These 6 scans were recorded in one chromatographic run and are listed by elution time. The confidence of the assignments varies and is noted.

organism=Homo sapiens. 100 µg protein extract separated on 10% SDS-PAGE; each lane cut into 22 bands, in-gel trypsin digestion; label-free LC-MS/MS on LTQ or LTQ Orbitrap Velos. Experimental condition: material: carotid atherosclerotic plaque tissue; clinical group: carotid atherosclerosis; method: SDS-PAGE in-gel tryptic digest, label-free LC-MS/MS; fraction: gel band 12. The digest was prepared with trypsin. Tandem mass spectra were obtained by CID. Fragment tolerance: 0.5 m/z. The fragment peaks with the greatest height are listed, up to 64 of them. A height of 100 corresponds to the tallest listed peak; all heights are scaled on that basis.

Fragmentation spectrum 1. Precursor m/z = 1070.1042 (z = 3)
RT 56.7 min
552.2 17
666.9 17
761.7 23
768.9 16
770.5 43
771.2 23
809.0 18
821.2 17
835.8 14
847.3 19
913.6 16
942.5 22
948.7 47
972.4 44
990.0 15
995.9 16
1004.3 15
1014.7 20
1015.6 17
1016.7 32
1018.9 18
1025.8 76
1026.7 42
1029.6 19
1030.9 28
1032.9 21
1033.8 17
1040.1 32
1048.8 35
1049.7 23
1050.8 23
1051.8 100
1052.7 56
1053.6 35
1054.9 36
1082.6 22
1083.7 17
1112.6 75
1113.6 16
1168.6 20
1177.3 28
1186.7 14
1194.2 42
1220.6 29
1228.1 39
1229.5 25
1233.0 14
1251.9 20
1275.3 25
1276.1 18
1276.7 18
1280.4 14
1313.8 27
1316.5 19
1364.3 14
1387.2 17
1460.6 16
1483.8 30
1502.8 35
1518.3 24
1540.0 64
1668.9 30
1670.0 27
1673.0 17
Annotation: 771.2 is b17 2+; 1015.6 is y8; 1048.8 is b22 2+; 1082.6 is b12; 1083.7 is b12 13C; 1112.6 is y9; 1113.6 is y9 13C; 1177.3 is b24 2+; 1220.6 is b25 2+; 1228.1 is y23 2+; 1313.8 is y11; 1483.8 is b16; 1540.0 is y13; 1668.9 is b18; 1670.0 is b18 13C
Best hit: GGQGHGC[Carbamidomethyl]VSGGQPSGC[Carbamidomethyl]GQPESNPC[Carbamidomethyl]SQSYSQR with an M+1 precursor (0.45); or GGQ[Deamidated]GHGC[Carbamidomethyl]VSGGQPSGC[Carbamidomethyl]GQPESNPC[Carbamidomethyl]SQSYSQR (0.20); or GGQGHGC[Carbamidomethyl]VSGGQ[Deamidated]PSGC[Carbamidomethyl]GQPESNPC[Carbamidomethyl]SQSYSQR (0.10)

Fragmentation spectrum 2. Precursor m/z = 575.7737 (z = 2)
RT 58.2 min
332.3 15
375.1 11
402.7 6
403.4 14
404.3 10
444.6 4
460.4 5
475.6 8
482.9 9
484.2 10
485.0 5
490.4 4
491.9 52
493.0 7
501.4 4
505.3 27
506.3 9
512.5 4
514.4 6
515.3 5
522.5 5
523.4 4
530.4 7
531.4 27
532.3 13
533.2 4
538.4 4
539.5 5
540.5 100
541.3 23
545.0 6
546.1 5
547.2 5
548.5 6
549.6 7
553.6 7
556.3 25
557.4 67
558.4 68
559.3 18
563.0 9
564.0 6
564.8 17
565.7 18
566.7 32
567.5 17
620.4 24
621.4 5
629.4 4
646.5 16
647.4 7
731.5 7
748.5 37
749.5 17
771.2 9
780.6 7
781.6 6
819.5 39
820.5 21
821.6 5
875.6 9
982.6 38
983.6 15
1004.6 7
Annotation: 332.3 is b3; 375.1 is y6 2+; 403.4 is b4; 404.3 is y3; 491.9 is y8 2+; 505.3 is y4; 506.3 is y4 13C; 514.4 is b5-NH3; 531.4 is b5; 540.5 is y9 2+; 566.7 is parent-H2O 2+; 620.4 is y5; 621.4 is y5 13C; 629.4 is b6-NH3; 646.5 is b6; 647.4 is b6 13C; 731.5 is y6-NH3; 748.5 is y6; 749.5 is y6 13C; 819.5 is y7; 820.5 is y7 13C; 875.6 is b8; 982.6 is y8; 983.6 is y8 13C; 1004.6 is b9
Best hit: APYAQDTQEK (0.99)
Calculated mass: 1149.5302 Da; Source protein: Apolipoprotein A-IV (APOA4, P06727); Species: Homo sapiens; Termini: one end was not made by the enzyme

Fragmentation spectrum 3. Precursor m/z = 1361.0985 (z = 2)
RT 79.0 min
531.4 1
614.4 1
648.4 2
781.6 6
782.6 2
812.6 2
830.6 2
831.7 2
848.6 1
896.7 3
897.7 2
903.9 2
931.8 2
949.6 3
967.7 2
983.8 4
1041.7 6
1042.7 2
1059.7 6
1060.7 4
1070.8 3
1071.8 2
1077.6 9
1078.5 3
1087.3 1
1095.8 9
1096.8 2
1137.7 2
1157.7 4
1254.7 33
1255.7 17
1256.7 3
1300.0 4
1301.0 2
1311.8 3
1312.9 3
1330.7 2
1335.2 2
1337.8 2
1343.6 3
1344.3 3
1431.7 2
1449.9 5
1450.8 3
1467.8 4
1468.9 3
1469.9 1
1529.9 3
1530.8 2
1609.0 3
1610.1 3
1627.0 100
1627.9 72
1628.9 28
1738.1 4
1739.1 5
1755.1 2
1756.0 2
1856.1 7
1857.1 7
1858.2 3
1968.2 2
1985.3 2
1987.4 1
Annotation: 781.6 is y6; 782.6 is y6 13C; 896.7 is y7; 897.7 is y7 13C; 949.6 is b10-H2O; 983.8 is y8; 1070.8 is y9; 1071.8 is y9 13C; 1077.6 is b11-H2O; 1078.5 is b11-H2O 13C; 1095.8 is b11; 1096.8 is b11 13C; 1157.7 is y10; 1254.7 is y11; 1255.7 is y11 13C; 1449.9 is b14-H2O; 1467.8 is b14; 1468.9 is b14 13C; 1529.9 is y13; 1530.8 is y13 13C; 1609.0 is y14-H2O; 1610.1 is y14-NH3; 1627.0 is y14; 1627.9 is y14 13C; 1738.1 is y15-NH3; 1755.1 is y15; 1756.0 is y15 13C; 1856.1 is y16; 1857.1 is y16 13C
Best hit: SSSSVTTSETQPC[Propionamide]TPSSSDYSDLQR (0.70)

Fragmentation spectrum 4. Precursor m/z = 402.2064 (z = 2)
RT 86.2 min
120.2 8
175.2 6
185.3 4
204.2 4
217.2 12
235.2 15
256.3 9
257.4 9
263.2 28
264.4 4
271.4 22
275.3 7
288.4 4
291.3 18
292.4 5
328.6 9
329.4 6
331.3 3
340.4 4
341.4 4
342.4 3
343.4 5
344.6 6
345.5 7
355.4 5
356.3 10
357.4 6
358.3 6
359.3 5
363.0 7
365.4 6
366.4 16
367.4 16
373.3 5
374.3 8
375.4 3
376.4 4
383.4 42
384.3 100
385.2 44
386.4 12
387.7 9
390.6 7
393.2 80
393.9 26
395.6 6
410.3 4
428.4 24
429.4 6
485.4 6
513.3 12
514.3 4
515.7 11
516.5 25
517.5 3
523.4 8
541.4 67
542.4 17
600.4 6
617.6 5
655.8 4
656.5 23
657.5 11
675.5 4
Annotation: 204.2 is y2; 235.2 is a2; 257.4 is b4 2+; 263.2 is b2; 271.4 is y5 2+; 291.3 is y3; 376.4 is b3; 393.2 is parent-H2O 2+; 410.3 is y4-H2O; 428.4 is y4; 429.4 is y4 13C; 485.4 is a4; 513.3 is b4; 514.3 is b4 13C; 523.4 is y5-H2O; 541.4 is y5; 542.4 is y5 13C; 600.4 is b5; 656.5 is y6
Best hit: FDLHSGK (0.99)
Calculated mass: 802.3974 Da; Source protein: Endoplasmic reticulum resident protein 44 (ERP44, Q9BS26); Species: Homo sapiens; Termini: one end was not made by the enzyme

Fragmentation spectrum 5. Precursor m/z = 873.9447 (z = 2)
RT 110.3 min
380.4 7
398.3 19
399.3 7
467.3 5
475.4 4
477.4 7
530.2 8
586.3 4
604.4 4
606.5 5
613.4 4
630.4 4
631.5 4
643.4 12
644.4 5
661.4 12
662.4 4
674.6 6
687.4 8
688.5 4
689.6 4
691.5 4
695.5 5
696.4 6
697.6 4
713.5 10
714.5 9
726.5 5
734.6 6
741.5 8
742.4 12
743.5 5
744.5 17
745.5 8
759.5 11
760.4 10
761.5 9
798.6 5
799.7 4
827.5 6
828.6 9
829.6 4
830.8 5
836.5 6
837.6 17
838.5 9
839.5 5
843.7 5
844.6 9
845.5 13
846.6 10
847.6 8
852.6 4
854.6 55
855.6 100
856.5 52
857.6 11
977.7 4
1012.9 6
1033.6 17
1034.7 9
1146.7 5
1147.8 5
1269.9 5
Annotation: 477.4 is y4; 606.5 is y5; 630.4 is y11 2+; 695.5 is b7-H2O; 696.4 is b7-NH3; 713.5 is b7; 742.4 is a8; 1033.6 is y9; 1034.7 is y9 13C
Best hit: AQVTSLLGELQESQSR with an M+1 precursor (0.45); or AQ[Deamidated]VTSLLGELQESQSR (0.25)
The extra dalton could be deamidation or an isotope peak.

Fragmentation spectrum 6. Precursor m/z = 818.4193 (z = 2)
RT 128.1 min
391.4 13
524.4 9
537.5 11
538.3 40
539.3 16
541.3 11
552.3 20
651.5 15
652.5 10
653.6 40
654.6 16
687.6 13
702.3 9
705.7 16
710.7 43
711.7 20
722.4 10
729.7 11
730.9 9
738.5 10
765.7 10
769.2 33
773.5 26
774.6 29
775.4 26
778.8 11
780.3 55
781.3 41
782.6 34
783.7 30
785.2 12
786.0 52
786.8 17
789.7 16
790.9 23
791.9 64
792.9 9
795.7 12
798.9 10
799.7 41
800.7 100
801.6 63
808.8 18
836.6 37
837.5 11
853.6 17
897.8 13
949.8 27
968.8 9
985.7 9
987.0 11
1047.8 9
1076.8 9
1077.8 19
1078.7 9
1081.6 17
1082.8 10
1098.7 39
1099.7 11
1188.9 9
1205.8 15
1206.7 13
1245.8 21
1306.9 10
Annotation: 391.4 is y3; 538.3 is y4; 539.3 is y4 13C; 541.3 is b5-H2O; 651.5 is y5; 687.6 is b6; 710.7 is y12 2+; 722.4 is y6; 782.6 is b7-H2O; 800.7 is b7; 801.6 is b7 13C; 836.6 is y7; 837.5 is y7 13C; 949.8 is y8; 985.7 is b9; 1077.8 is y9; 1078.7 is y9 13C; 1081.6 is b10-NH3; 1082.8 is b10-NH3 13C; 1098.7 is b10; 1099.7 is b10 13C; 1205.8 is y10; 1206.7 is y10 13C; 1245.8 is b11; 1306.9 is y11
Best hit: SELTQQLNALFQ[Deamidated]DK (0.95)
Calculated mass: 1634.8152 Da; Source protein: Apolipoprotein A-IV (APOA4, P06727); Species: Homo sapiens